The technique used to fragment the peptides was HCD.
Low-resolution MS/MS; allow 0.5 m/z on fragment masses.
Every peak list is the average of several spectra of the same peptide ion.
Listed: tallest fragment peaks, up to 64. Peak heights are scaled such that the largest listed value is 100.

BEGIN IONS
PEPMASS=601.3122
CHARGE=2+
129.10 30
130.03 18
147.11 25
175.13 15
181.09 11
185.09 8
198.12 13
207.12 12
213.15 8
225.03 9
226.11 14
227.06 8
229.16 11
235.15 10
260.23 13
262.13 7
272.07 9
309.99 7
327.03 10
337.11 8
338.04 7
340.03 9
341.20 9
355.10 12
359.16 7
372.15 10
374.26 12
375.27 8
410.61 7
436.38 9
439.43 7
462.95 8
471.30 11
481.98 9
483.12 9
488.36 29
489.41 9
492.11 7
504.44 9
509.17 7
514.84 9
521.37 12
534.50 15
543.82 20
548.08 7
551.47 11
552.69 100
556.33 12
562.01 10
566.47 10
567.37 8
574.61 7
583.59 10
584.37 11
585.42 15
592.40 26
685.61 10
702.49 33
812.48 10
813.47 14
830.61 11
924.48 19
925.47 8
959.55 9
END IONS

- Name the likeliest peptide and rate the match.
    QNEQTLNNLK (confidence 0.99)

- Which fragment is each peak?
  702.49,y(6)+
129.10,y(1)-H2O+
488.36,y(4)+
592.40,p-H2O++
147.11,y(1)+
924.48,b(8)-H2O+
226.11,b(2)-NH3+
813.47,y(7)-NH3+
260.23,y(2)+
355.10,b(3)-NH3+
374.26,y(3)+
471.30,y(4)-NH3+ or y(8)-H2O++
584.37,y(5)-NH3+ or b(5)-NH3+
830.61,y(7)+
372.15,b(3)+
812.48,y(7)-H2O+
489.41,y(4)+ M+1
959.55,y(8)+

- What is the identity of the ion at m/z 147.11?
  The identity of the m/z 147.11 peak is y(1)+: the last residue (K), charge 1+.

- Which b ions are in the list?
  b3.

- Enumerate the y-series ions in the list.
  y1, y2, y3, y4, y6, y7 and y8.